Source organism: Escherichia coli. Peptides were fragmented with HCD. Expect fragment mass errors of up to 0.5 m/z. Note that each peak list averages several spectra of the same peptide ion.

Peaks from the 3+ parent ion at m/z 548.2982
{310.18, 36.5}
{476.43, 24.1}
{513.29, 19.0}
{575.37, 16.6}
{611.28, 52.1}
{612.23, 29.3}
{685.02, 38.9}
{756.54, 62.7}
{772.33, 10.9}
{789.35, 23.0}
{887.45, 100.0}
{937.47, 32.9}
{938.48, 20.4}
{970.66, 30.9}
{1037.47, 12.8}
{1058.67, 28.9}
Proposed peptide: YLN[+0.9840]GHSDVVAGVVIAK [low]
Fragment annotation: y8 (756.54), y10 (970.66), b8 (887.45)